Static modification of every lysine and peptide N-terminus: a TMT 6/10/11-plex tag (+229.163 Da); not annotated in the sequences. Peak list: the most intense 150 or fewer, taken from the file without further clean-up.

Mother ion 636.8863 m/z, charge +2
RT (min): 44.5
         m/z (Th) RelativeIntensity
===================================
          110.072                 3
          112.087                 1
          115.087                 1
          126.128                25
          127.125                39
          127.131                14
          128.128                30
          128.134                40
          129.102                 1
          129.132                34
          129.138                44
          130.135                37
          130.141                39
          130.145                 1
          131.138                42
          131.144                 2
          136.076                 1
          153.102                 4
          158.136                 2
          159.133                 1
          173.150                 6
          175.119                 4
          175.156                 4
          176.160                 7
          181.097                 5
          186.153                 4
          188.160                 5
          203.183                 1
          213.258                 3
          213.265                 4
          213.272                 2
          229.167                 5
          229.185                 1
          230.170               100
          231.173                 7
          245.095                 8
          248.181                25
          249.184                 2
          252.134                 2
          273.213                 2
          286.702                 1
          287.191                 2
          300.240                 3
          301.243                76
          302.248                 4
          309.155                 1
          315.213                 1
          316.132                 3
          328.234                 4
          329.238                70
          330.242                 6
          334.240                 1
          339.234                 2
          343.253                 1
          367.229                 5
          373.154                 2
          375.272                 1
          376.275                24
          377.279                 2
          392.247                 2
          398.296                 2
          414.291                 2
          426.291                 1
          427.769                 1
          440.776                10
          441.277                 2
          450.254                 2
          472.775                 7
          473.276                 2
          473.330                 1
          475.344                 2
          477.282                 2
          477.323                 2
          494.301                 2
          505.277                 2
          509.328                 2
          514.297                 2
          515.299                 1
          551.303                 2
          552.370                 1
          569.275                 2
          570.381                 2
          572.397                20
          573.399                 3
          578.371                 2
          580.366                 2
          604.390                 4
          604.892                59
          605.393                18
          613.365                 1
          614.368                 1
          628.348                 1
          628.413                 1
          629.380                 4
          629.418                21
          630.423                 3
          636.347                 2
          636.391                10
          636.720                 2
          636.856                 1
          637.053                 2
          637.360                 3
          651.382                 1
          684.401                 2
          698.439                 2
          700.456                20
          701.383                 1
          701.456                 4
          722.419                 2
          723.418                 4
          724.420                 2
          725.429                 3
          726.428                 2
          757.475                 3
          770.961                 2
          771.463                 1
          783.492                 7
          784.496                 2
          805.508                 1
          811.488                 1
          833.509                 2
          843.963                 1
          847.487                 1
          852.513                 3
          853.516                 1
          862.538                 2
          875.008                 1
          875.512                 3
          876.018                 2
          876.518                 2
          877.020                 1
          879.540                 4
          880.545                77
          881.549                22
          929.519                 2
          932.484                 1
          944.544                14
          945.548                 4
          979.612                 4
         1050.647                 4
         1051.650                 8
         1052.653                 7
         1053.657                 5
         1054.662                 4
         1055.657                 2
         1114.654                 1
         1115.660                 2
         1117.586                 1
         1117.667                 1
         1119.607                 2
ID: VPM[+15.9949]AGPVK
Est. probability: 99%
Also possible: none close
PTMs: oxidation on M3 | Backbone bonds with an ion: 7 of 7 | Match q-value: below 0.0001 | Source protein: Calcium-transporting ATPase (ATP2A1, A0A5F5PZQ9) | Position in protein: 534-541 | Neutral mass: 1271.758 Da | Stretches of unproven order: none
Fragment ions: 126.128 is reporter ion | 127.125 is reporter ion | 127.131 is reporter ion | 128.128 is reporter ion | 128.134 is reporter ion | 129.132 is reporter ion | 129.138 is reporter ion | 130.135 is reporter ion | 130.141 is reporter ion | 130.145 is reporter ion | 131.138 is reporter ion | 131.144 is reporter ion | 230.170 is tag ion | 231.173 is tag ion isotope | 301.243 is a1+ | 302.248 is a1+ isotope | 315.213 is y4++ | 316.132 is internal-PM[+15.9949]A | 329.238 is b1+ | 330.242 is b1+ isotope | 373.154 is internal-PM[+15.9949]AG | 376.275 is y1+ | 377.279 is y1+ isotope | 398.296 is a2+ | 426.291 is b2+ | 440.776 is y7-CH4SO++ | 441.277 is y7-CH4SO++ isotope | 472.775 is y7++ | 473.276 is y7++ isotope | 475.344 is y2+ | 509.328 is b3-CH4SO+ | 569.275 is internal-PM[+15.9949]AGPV | 572.397 is y3+ | 573.399 is y3+ isotope | 580.366 is b4-CH4SO+ | 604.892 is prec-CH4SO++ | 605.393 is prec-CH4SO++ isotope | 629.418 is y4+ | 630.423 is y4+ isotope | 700.456 is y5+ | 701.383 is b5+ | 701.456 is y5+ isotope | 783.492 is y6-CH4SO+ | 784.496 is y6-CH4SO+ isotope | 833.509 is b7-CH4SO+ | 847.487 is y6+ | 880.545 is y7-CH4SO+ | 881.549 is y7-CH4SO+ isotope | 944.544 is y7+ | 945.548 is y7+ isotope

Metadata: The biological source of the sample is Equus caballus. Recorded for this sample: strain: Warmblood; material: gluteus medius muscle; mixed groups: myofibrillar myopathy and control horses in one TMT10 set; extract: RIPA buffer protein extract, tryptic peptides. The proteins were cleaved with trypsin. MS used: Q Exactive HF.